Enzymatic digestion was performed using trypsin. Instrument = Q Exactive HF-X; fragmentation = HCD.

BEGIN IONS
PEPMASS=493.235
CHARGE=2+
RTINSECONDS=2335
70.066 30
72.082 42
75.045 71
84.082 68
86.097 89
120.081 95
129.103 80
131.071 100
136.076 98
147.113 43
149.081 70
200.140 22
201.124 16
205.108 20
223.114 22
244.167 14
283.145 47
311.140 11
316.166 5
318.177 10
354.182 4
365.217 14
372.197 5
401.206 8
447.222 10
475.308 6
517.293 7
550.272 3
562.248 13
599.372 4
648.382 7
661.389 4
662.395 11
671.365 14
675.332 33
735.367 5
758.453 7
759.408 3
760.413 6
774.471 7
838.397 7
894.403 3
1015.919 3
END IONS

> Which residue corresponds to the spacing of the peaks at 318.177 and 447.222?
Gap 129.045: glutamate (E), residue mass 129.043.

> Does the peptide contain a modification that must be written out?
No, none.

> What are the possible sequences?
FYLDENGK (firm, 99%)

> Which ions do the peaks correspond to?
84.082 = immonium K-NH3 | 86.097 = immonium L/I | 120.081 = immonium F | 129.103 = y1-H2O | 136.076 = immonium Y | 147.113 = y1 | 283.145 = a2 | 311.140 = b2 | 318.177 = y3 | 447.222 = y4 | 562.248 = y5 | 675.332 = y6 | 838.397 = y7

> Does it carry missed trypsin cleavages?
No missed cleavages.